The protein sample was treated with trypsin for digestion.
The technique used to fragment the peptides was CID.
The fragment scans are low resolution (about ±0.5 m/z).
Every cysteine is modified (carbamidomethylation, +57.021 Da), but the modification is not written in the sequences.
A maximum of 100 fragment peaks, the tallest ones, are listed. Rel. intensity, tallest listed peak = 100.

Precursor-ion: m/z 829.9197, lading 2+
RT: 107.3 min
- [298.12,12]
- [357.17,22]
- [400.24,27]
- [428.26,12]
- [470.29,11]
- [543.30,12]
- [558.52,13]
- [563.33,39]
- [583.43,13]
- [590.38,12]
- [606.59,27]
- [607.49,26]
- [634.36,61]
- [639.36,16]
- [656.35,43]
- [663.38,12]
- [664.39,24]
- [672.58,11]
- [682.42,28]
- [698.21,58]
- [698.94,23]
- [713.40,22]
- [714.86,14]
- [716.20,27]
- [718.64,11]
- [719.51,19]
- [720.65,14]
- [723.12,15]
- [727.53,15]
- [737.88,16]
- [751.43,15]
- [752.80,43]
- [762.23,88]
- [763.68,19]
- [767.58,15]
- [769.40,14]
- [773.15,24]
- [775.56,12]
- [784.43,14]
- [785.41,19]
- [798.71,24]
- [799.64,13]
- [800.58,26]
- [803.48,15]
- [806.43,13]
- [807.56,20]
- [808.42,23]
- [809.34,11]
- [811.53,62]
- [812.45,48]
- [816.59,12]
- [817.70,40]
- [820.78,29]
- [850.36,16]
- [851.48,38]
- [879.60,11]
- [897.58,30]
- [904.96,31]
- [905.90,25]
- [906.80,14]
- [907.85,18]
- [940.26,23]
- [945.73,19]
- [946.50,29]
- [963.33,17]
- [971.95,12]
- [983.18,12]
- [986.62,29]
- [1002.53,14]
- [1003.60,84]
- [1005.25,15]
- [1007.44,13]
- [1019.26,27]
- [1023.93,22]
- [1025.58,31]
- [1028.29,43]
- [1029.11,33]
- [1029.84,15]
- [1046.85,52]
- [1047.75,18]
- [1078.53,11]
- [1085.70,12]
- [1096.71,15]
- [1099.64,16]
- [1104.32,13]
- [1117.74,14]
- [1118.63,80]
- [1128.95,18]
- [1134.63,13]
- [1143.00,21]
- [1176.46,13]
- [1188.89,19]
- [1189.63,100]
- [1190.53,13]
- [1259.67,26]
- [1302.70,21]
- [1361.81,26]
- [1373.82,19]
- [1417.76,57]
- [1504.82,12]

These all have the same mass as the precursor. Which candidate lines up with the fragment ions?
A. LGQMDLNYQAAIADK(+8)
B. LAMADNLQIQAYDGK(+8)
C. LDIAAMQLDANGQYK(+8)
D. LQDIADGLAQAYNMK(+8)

Choice D (LQDIADGLAQAYNMK(+8)).

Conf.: very strong, 99%
Fragment annotation: y3 at 400.24, y4 at 563.33, y5 at 634.36, y6 at 762.23, y8 at 946.50, y9 at 1003.60, y10 at 1118.63, y11 at 1189.63, y12 at 1302.70, y13 at 1417.76, b3 at 357.17, b4 at 470.29, b6 at 656.35, b7 at 713.40, b9 at 897.58, b10 at 1025.58, b11 at 1096.71, b12 at 1259.67, b13 at 1373.82, b14 at 1504.82, b6-17 at 639.36, b8-18 at 808.42, b9-18 at 879.60, b11-18 at 1078.53, b8-18 iso1 at 809.34, y11 iso1 at 1190.53